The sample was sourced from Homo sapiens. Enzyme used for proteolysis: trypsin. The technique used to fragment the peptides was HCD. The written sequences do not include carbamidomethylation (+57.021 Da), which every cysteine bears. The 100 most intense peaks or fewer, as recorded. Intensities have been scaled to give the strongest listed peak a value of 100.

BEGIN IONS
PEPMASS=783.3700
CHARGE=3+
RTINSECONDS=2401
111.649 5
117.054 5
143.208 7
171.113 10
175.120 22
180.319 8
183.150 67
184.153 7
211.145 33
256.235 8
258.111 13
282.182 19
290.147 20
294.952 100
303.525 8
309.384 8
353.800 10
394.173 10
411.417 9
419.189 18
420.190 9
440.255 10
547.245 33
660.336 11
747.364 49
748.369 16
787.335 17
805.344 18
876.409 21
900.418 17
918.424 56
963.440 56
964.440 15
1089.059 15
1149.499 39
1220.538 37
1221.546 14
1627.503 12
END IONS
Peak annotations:
- y1+ +R, 175.120
- y2+ +D, 290.147
- y3+ +E, 419.189
- y4+ +Q, 547.245
- y5+ +L, 660.336
- y6+ +S, 747.364
- y7+ +E, 876.409
- y8+ +S, 963.440
- y10+ +GE, 1149.499
- y11+ +A, 1220.538
- b8+, 805.344
- b9+ +I, 918.424
- b8-H2O+, 787.335
- b9-H2O+, 900.418
- a2+, 171.113
- internal-IP-CO, 183.150
- internal-IP, 211.145
- internal-QE, 258.111
- internal-PIA, 282.182
- internal-IP-CO 13C, 184.153
- y3+ 13C, 420.190
- y6+ 13C, 748.369
- y8+ 13C, 964.440
- y11+ 13C, 1221.546
Candidate sequences:
1. TPPSTSM(ox)SIPIAGESESLQEDR [99%]
Molecular formula: C96H158N26O40S | Monoisotopic mass: 2347.0849 Da | Intensity explained: 74% | Backbone bonds with an ion: 12 of 21 | Protein: EEIG family member 2 (EEIG2, Q5T8I3) | Residues: 151-172 | Organism: Homo sapiens | Residues the ladder does not order: T1-S8, P10-I11, G13-E14